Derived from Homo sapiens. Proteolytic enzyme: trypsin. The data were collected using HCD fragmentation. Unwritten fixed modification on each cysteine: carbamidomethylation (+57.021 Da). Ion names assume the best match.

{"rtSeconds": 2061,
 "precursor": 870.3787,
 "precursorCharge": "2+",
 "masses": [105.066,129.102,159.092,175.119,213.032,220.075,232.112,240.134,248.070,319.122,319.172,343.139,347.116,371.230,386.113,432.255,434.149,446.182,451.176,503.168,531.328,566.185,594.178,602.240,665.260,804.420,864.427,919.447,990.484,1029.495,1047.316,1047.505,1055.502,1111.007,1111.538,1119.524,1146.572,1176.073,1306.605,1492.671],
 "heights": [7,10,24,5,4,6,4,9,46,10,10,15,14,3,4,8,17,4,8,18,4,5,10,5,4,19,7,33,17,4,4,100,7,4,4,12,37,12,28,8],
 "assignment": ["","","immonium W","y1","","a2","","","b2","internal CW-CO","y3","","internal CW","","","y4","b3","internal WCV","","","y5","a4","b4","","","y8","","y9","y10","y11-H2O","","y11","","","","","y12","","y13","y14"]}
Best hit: SCWCVGAN(+0.98)GSEVLGSR
Assignment confidence: 99%
Other possibilities: none in contention
Modifications: deamidation on N8 | Elemental formula: C70H110N22O26S2 | Precursor mass error: +1.5 ppm | Matched intensity: 75%